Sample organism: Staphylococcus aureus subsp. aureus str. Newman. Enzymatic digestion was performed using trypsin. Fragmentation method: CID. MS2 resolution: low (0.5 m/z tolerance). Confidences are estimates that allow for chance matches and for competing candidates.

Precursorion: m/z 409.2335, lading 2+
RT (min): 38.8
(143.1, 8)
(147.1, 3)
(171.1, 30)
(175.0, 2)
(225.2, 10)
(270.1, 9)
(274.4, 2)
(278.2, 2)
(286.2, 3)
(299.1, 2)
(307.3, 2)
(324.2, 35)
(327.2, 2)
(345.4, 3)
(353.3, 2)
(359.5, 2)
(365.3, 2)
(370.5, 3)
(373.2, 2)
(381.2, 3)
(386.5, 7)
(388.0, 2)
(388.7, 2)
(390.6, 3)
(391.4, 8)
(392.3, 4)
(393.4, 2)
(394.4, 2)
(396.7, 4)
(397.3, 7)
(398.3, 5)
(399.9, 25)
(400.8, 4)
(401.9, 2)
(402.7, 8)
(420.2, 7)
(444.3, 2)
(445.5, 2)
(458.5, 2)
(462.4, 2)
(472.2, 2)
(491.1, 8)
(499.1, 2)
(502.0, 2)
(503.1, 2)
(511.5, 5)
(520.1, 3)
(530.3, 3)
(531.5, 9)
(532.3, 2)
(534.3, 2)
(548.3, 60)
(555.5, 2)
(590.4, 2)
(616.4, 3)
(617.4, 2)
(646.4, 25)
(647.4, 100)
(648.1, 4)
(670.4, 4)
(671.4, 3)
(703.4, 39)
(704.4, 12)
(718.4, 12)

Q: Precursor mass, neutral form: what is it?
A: It comes to 816.452 Da, via (m/z − 1.00728) × 2.

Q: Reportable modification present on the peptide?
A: Yes, the peptide carries carbamidomethylation on C7.

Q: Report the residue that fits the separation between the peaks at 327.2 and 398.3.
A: Measured gap 71.1 versus residue mass 71.0: a match to alanine (A).

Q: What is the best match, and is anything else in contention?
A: VAVGALC[Carbamidomethyl]K - 0.99

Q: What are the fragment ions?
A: y6 647.4, y5 548.3, y6(2+) 324.2, b2 171.1, y7 718.4, b3 270.1, a2 143.1, y4 491.1, y3 420.2, b6 511.5, b5 398.3, y5-18 530.3, b7 671.4, y1 147.1, y2 307.3, b4 327.2

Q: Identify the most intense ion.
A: The m/z 647.4 peak is y6, meaning the last 6 residues (VGALCK), charge 1+.

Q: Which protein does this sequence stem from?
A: Chorismate synthase (aroC, A6QH17), residues 142 to 149.

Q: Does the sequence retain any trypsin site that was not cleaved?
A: No site was missed.

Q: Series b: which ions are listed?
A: b2, b3, b4, b5, b6 and b7.